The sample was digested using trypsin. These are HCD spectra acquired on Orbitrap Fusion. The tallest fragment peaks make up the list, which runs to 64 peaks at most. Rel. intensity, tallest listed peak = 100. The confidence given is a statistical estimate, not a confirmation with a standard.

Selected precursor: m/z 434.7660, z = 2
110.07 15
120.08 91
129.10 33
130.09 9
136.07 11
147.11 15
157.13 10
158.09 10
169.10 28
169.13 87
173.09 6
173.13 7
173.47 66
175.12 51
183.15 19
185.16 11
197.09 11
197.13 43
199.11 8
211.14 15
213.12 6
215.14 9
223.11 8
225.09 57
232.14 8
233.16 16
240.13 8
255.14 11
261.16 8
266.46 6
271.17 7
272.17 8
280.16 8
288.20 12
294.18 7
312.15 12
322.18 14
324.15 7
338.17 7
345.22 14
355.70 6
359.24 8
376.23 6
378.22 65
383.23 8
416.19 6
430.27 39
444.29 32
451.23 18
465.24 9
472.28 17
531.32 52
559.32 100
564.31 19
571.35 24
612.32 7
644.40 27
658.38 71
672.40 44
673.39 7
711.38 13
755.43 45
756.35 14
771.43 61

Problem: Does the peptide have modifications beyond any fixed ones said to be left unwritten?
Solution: No modifications to list.

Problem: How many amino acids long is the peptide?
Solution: A total of 8 residues.

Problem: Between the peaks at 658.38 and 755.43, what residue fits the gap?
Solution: They sit 97.05 apart, and that matches proline (P) (residue mass 97.05).

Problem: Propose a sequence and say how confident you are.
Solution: LPVDVLGR
Chance of being right: 99%

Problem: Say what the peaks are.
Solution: 158.09: y1-NH3 | 175.12: y1 | 183.15: a2 | 211.14: b2 | 232.14: y2 | 280.16: y5++ | 312.15: int. PVD | 345.22: y3 | 378.22: y7++ | 444.29: y4 | 559.32: y5 | 658.38: y6 | 755.43: y7

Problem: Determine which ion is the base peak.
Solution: The ion at m/z 559.32 is y5, corresponding to the last 5 residues (DVLGR), charge 1+.